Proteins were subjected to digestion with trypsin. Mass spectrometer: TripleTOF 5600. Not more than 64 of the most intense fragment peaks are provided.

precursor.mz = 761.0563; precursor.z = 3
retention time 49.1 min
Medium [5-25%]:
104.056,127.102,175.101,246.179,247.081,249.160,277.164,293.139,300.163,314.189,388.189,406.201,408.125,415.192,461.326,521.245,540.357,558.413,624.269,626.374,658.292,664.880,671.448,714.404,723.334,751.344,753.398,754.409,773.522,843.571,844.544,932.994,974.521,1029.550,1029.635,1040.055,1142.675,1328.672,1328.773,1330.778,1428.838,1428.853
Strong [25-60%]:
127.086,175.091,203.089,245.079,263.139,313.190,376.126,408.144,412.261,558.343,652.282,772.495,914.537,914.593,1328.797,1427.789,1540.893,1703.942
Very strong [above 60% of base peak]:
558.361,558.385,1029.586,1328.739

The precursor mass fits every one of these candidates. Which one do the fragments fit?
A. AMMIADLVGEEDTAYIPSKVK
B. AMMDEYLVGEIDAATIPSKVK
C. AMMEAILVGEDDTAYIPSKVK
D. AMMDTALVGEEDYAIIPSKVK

Candidate B, AMMDEYLVGEIDAATIPSKVK. Count of matched b and y ions: 7 for A, 17 for B, 7 for C and 7 for D.

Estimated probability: 0.99
Annotated peaks: 246.179 is y2+, 461.326 is y4+, 558.361 is y5+, 671.448 is y6+, 772.495 is y7+, 914.593 is y9+, 1029.586 is y10+, 1142.675 is y11+, 1328.739 is y13+, 664.880 is y13++, 1427.789 is y14+, 714.404 is y14++, 1540.893 is y15+, 1703.942 is y16+, 974.521 is y18++, 1040.055 is y19++, 203.089 is b2+, 540.357 is y5-H2O+, 175.091 is a2+, 313.190 is internal PSK, 388.189 is internal EYL-H2O, 406.201 is internal EYL, 408.144 is internal DEY, 412.261 is internal PSKV, 314.189 is internal PSK isotope